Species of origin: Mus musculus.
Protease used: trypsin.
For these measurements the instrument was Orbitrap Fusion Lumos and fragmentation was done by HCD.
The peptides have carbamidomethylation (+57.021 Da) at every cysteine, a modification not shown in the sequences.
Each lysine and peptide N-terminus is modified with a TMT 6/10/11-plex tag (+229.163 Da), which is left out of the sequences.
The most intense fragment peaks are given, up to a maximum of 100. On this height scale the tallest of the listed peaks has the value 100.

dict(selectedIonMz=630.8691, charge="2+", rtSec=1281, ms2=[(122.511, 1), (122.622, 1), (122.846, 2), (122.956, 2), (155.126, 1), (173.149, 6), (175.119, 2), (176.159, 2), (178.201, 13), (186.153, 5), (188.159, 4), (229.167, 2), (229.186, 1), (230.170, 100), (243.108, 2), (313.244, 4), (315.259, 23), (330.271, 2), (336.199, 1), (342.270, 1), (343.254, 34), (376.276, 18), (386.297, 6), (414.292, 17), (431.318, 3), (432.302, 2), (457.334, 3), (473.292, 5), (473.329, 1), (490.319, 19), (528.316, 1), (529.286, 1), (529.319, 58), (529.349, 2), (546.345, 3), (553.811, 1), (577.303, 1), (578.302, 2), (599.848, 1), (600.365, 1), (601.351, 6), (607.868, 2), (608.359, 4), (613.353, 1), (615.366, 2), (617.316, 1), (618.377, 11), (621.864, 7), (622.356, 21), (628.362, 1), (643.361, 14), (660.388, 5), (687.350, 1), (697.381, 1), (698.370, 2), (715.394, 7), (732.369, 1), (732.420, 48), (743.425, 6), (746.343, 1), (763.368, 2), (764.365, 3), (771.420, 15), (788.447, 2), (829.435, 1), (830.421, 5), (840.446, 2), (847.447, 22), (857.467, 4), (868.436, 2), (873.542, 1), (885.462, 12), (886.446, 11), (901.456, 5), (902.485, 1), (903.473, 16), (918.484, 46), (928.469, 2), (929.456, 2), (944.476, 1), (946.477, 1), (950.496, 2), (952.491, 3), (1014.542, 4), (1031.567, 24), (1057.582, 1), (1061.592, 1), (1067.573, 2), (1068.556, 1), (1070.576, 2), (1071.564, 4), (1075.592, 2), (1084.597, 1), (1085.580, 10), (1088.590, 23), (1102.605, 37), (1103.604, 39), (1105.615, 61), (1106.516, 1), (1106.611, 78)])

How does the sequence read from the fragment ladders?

The precursor at m/z 630.8691, charge 2+, has a neutral mass of 1259.724 Da.

y ladder from the C-terminus, baseline water + proton = 19.018:
y1 376.276: +357.258 = K(+229.16)
y2 490.319: +114.043 = N
y3 618.377: +128.058 = Q
y4 732.420: +114.043 = N
y5 847.447: +115.027 = D
y6 918.484: +71.037 = A
Difference between MH+ and the last y ion: 342.25 = L/I with the terminal +229.16

b ions read from the N-terminal end; the starting point is a proton (1.007):
b1 343.254: +342.247 = L/I with the terminal +229.16
b2 414.292: +71.038 = A
b3 529.319: +115.027 = D
b4 643.361: +114.042 = N
b5 771.420: +128.059 = Q
b6 885.462: +114.042 = N
Taking water and the last b ion from MH+ leaves 357.26 = K(+229.16)

The matched peptide reads LADNQNK and has a calculated mass of 1259.724 Da. The ladders do not distinguish L from I.

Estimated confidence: 99%
Ion assignments:
tag ion: 230.170
int. NQ: 243.108
a(1): 315.259
b(1): 343.254
y(1): 376.276
a(2): 386.297
b(2): 414.292
y(2)-NH3: 473.292
y(2): 490.319
b(3): 529.319
y(3)-H2O: 600.365
y(3)-NH3: 601.351
a(4): 615.366
y(3): 618.377
parent-H2O^2+: 621.864
parent-NH3^2+: 622.356
b(4): 643.361
y(4)-NH3: 715.394
y(4): 732.420
a(5): 743.425
b(5): 771.420
y(5)-H2O: 829.435
y(5)-NH3: 830.421
y(5): 847.447
a(6): 857.467
b(6)-NH3: 868.436
b(6): 885.462
y(6)-NH3: 901.456
y(6): 918.484